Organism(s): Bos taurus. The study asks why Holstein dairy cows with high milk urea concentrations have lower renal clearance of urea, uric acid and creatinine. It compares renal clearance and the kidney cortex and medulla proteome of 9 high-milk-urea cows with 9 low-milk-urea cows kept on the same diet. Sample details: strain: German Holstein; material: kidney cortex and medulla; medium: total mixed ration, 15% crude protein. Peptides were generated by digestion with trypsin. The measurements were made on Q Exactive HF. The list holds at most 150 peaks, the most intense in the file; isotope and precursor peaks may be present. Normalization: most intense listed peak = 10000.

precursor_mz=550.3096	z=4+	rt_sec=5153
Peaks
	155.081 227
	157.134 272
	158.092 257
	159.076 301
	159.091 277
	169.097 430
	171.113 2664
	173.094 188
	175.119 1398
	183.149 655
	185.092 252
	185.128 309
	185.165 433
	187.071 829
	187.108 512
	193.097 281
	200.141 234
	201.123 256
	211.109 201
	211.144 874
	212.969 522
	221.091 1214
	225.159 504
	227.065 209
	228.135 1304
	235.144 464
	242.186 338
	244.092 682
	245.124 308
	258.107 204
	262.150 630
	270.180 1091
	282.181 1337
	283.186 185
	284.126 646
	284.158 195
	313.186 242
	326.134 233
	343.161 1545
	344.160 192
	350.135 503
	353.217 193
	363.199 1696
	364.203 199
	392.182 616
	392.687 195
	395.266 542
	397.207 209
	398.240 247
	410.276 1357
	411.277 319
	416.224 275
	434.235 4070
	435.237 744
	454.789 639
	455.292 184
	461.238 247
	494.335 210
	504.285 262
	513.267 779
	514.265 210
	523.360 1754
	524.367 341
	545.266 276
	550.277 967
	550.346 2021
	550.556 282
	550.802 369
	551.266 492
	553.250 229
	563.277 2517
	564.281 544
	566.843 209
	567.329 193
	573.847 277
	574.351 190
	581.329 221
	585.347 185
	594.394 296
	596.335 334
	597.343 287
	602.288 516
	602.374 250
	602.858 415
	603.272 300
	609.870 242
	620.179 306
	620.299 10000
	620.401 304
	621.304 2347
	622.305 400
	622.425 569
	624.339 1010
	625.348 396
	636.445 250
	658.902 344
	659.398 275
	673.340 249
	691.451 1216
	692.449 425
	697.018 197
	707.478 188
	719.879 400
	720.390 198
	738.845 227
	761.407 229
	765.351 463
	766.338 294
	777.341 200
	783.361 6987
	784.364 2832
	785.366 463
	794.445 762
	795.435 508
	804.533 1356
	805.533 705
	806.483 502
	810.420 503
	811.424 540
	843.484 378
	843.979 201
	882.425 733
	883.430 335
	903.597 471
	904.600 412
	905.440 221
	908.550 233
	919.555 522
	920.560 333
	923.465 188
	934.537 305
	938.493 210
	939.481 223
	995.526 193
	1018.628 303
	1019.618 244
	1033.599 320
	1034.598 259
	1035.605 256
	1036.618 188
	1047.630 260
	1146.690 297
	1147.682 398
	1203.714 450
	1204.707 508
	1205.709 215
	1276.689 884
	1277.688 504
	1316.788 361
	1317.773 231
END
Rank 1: AVVQDPALKPLALVYGEATSR, probability 99%
Mods: none
Monoisotopic mass: 2197.2107 Da
Mass error: -0.6 ppm
Protein match: Carbonic anhydrase 2 (CA2, P00921)
Location: 37-57
Organism: Bos taurus
Residues whose order the peaks leave open: A1-V2, P6-L8, P10-L11
Marked peaks: 155.081 = int(AT-H2O); 157.134 = int(AL-CO); 158.092 = y1-NH3; 159.076 = int(GE-CO); 169.097 = int(PA); 171.113 = b2; 173.094 = int(AT); 175.119 = y1; 183.149 = int(PL-CO); 185.128 = int(AL); 187.071 = int(GE); 193.097 = int(YG-CO); 200.141 = int(VQ-CO); 211.144 = int(PL); 221.091 = int(YG); 228.135 = int(VQ); 242.186 = a3; 244.092 = int(QD); 245.124 = y2-NH3; 258.107 = int(GEA); 262.150 = y2; 270.180 = b3; 282.181 = int(PAL); 283.186 = int(PAL) isotope; 284.126 = int(DPA); 343.161 = int(VQD); 350.135 = int(YGE); 363.199 = y3; 364.203 = y3 isotope; 392.182 = y7++; 392.687 = y7++ isotope; 395.266 = int(PLAL); 397.207 = int(DPAL); 398.240 = b4; 410.276 = int(PALK); 411.277 = int(PALK) isotope; 416.224 = y4-H2O; 434.235 = y4; 435.237 = y4 isotope; 494.335 = int(PLALV); 513.267 = b5; 545.266 = y5-H2O; 563.277 = y5; 564.281 = y5 isotope; 566.843 = b11++; 602.288 = y6-H2O; 603.272 = y6-NH3; 620.299 = y6; 621.304 = y6 isotope; 622.305 = y6 2nd isotope; 658.902 = b13++; 659.398 = b13++ isotope; 765.351 = y7-H2O; 766.338 = y7-NH3; 783.361 = y7; 784.364 = y7 isotope; 785.366 = y7 2nd isotope; 794.445 = b8; 843.484 = y16++; 843.979 = y16++ isotope; 882.425 = y8; 883.430 = y8 isotope; 995.526 = y9; 1203.714 = b12; 1204.707 = b12 isotope; 1205.709 = b12 2nd isotope; 1276.689 = y12; 1277.688 = y12 isotope; 1316.788 = b13